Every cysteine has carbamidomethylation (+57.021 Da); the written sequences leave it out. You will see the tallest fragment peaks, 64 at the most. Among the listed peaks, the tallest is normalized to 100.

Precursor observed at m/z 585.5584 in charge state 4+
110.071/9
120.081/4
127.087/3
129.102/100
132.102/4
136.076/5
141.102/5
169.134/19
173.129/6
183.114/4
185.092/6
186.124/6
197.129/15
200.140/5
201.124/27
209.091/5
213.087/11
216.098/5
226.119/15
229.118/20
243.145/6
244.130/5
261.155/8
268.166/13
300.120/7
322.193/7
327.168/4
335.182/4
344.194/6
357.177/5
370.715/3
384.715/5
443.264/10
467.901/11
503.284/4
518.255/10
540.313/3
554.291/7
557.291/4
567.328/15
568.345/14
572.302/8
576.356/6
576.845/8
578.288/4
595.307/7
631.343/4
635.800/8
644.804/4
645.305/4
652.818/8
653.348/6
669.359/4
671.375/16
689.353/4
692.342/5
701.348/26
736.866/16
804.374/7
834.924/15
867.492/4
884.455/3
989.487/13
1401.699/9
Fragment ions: 132.102 (y1 +L) | 503.284 (y4 +KQD) | 689.353 (y6 +GE) | 804.374 (y7 +D) | 989.487 (y9 +GK) | 595.307 (y11 2+ +SI) | 652.818 (y12 2+ +D) | 1401.699 (y13 +P) | 701.348 (y13 2+) | 467.901 (y13 3+) | 736.866 (y14 2+ +A) | 834.924 (y16 2+ +PV) | 884.455 (y17 2+ +V) | 229.118 (b2 +VE) | 572.302 (b5 +TNK) | 671.375 (b6 +V) | 384.715 (b7 2+ +P) | 867.492 (b8 +V) | 357.177 (y3-H2O) | 692.342 (y13-H2O 2+) | 554.291 (b5-H2O) | 201.124 (a2) | 268.166 (PVA internal) | 300.120 (PDS internal) | 344.194 (TNK internal) | 443.264 (TNKV internal)
Sequence: VETNKVPVAPDSIGKDGEKQDL (99%)
Mods: none
Molecular formula: C100H167N27O37
Theoretical neutral mass: 2338.2016 Da
Precursor error: +1.2 ppm
Backbone bonds with an ion: 13 of 21
From protein: Peroxisomal membrane protein PEX13 (PEX13, Q92968)
Neutral mass: 2338.204 Da

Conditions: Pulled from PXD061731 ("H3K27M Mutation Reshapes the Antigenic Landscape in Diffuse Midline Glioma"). Organism: Homo sapiens. Data were acquired on peptides that had not been treated with a protease. The measurements used Orbitrap Exploris 480 as the mass spectrometer and HCD for fragmentation.